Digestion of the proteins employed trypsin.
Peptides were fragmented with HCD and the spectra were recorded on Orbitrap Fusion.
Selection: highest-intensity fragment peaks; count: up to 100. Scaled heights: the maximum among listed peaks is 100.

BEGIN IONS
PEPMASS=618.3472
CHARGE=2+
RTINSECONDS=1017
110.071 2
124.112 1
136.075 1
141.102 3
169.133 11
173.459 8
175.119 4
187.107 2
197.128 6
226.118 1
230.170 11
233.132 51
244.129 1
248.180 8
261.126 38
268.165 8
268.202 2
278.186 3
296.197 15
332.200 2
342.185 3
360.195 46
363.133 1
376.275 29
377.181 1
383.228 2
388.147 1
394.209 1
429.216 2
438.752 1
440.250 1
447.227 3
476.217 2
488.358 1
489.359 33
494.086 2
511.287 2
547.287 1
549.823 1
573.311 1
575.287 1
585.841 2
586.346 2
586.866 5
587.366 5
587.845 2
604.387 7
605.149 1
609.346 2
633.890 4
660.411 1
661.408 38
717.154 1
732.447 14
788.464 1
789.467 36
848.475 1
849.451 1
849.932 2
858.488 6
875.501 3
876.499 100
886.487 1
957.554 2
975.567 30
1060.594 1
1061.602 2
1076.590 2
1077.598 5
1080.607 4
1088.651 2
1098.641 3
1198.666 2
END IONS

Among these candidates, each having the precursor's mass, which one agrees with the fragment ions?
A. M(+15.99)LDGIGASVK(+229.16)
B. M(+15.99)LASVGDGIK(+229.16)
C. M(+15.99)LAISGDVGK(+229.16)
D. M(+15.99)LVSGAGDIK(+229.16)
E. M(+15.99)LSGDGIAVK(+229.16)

It is D, M(+15.99)LVSGAGDIK(+229.16). Count the b and y ions that match: 4 for A, 7 for B, 4 for C, 14 for D and 4 for E.

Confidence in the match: confident
Peaks accounted for: y1 +K(+229.16) at 376.275; y2 +I at 489.359; y3 +D at 604.387; y4 +G at 661.408; y5 +A at 732.447; y6 +G at 789.467; y7 +S at 876.499; y7^2 at 438.752; y8 +V at 975.567; y9 +L at 1088.651; b2 +M(+15.99)L at 261.126; b3 +V at 360.195; b4 +S at 447.227; b6 +GA at 575.287; y3-NH3 at 587.366; y7-H2O at 858.488; y8-H2O at 957.554; b2-CH4SO at 197.128; b3-CH4SO at 296.197; b3-H2O at 342.185; b4-CH4SO at 383.228; b4-H2O at 429.216; b5-CH4SO at 440.250; b6-CH4SO at 511.287; a2 at 233.132; a3 at 332.200; a6 at 547.287; prec-CH4SO^2 at 586.346; prec-H2O^2 at 609.346; int(VS) at 187.107; int(VSG-H2O) at 226.118; int(VSG) at 244.129; intact tag at 230.170